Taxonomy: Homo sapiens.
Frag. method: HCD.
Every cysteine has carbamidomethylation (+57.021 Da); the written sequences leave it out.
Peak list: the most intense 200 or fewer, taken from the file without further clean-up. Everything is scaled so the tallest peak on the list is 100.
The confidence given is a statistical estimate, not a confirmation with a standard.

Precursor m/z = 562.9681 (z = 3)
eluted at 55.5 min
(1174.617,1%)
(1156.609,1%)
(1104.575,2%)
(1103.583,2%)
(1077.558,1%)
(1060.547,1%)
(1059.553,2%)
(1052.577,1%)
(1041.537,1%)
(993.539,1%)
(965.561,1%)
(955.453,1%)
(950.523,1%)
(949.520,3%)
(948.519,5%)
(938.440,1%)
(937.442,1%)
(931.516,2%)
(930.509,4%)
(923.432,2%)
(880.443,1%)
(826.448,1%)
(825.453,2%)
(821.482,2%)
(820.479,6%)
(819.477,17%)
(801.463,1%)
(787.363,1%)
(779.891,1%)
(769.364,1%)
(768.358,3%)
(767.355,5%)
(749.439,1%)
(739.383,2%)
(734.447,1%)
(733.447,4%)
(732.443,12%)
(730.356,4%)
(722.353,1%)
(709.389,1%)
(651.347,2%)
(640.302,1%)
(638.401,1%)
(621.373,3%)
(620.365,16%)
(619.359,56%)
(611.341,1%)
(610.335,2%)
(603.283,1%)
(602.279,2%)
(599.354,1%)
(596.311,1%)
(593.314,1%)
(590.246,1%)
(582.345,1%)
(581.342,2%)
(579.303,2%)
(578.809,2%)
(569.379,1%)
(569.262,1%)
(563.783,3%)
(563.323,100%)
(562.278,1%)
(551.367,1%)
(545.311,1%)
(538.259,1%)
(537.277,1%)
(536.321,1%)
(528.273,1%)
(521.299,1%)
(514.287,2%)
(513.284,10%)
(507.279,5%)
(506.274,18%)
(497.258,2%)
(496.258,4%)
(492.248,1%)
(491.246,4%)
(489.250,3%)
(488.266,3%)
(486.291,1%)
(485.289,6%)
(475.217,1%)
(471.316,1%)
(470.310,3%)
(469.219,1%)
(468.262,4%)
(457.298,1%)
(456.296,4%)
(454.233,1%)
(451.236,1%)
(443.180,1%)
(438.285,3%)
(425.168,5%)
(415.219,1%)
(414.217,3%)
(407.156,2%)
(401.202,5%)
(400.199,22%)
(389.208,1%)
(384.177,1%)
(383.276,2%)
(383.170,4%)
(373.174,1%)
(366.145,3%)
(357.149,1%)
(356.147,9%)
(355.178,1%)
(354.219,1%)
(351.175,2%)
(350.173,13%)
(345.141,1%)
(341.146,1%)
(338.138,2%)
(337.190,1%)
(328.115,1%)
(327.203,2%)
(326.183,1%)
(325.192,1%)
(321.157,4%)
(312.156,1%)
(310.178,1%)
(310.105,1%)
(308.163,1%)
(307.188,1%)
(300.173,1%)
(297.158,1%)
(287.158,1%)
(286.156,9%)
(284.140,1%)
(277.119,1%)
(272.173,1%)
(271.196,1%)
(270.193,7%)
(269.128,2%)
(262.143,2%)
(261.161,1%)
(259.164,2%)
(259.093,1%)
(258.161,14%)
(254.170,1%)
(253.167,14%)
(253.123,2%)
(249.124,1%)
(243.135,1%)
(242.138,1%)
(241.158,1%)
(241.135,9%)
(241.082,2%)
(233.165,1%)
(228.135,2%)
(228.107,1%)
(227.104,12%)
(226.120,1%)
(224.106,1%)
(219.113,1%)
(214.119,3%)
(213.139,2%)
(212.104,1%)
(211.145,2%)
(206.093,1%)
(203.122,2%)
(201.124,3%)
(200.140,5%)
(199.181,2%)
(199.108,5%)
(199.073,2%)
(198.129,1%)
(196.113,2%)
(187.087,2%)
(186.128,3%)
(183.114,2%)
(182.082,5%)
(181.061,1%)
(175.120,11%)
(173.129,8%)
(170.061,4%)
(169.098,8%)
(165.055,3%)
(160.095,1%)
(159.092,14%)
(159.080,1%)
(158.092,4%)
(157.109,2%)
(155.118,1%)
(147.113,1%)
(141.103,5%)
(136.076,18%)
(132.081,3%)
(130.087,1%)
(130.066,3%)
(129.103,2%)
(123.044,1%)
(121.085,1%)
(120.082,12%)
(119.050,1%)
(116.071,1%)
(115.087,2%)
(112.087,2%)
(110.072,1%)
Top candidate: WVNLPEESLLRPAY (secure, 99%)
PTMs: none
Monoisotopic mass: 1685.8777 Da
Observed mass: 1685.882 Da
Order not shown by the fragments: W1-V2, P12-A13
Marked peaks:
619.359  y5+
400.199  b3+
506.274  y4+
136.076  Imm-Y
819.477  y7+
620.365  y5+ 13C
258.161  a2+
159.092  Imm-W
350.173  y3+
227.104  int(PE)
732.443  y6+
513.284  b4+
286.156  b2+
356.147  int(PEE)
173.129  int(SL-CO)
169.098  int(PA)
270.193  int(LR)
820.479  y7+ 13C
485.289  a4+
948.519  y8+
199.108  int(PE-CO)
182.082  y1+
200.140  int(NL-CO)
141.103  int(PA-CO)
507.279  y4+ 13C
401.202  b3+ 13C
383.170  b3-NH3+
733.447  y6+ 13C
496.258  b4-NH3+
930.509  y8-H2O+
489.250  y4-NH3+
201.124  int(SL)
470.310  int(SLLR)
621.373  y5+ 13C2
949.520  y8+ 13C
488.266  y4-H2O+
214.119  int(VN)
438.285  int(LRPA)
383.276  int(LLR)
514.287  b4+ 13C
338.138  int(PEE-H2O)
739.383  b6+
241.082  int(EE-H2O)
228.135  int(NL)
497.258  b4-NH3+ 13C
351.175  y3+ 13C
183.114  int(SL-H2O)
1059.553  y9-H2O+
578.809  y10-H2O++
931.516  y8-H2O+ 13C
259.164  a2+ 13C
579.303  y10-NH3++
821.482  y7+ 13C2
211.145  int(LP)
327.203  int(VNL)
610.335  b5+
112.087  Imm-R-NH3
1156.609  y10-H2O+
722.353  b6-NH3+
259.093  int(EE)
486.291  a4+ 13C
443.180  int(PEES)
1077.558  y9+
228.107  int(PE) 13C
357.149  int(PEE) 13C
937.442  b8-H2O+
734.447  y6+ 13C2
160.095  Imm-W 13C
1174.617  y10+
582.345  a5+
1060.547  y9-H2O+ 13C
801.463  y7-H2O+
955.453  b8+
593.314  b5-NH3+
287.158  b2+ 13C
271.196  int(LR) 13C
454.233  int(NLPE)
938.440  b8-H2O+ 13C
384.177  b3-NH3+ 13C
611.341  b5+ 13C
950.523  y8+ 13C2
471.316  int(SLLR) 13C